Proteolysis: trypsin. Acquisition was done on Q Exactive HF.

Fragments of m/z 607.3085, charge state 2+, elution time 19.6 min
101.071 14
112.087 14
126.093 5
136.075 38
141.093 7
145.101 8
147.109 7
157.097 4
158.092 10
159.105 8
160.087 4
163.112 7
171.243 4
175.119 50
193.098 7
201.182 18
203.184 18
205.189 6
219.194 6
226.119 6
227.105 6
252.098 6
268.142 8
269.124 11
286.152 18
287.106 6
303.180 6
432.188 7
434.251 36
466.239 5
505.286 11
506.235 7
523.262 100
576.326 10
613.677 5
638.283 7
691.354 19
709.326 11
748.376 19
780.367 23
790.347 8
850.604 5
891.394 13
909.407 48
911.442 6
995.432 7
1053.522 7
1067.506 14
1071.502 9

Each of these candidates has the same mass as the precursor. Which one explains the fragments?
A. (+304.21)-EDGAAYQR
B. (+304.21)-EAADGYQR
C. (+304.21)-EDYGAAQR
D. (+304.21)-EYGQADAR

Pick B, (+304.21)-EAADGYQR. Count of matched b and y ions: 7 for A, 13 for B, 5 for C and 3 for D.

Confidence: very strong
Annotation: 101.071 (Imm-Q), 112.087 (Imm-R-17), 136.075 (Imm-Y), 158.092 (y1-17), 175.119 (y1), 286.152 (y2-17), 303.180 (y2), 434.251 (b1), 466.239 (y3), 505.286 (b2), 506.235 (y4-17), 523.262 (y4), 576.326 (b3), 638.283 (y5), 691.354 (b4), 709.326 (y6), 748.376 (b5), 780.367 (y7), 911.442 (b6)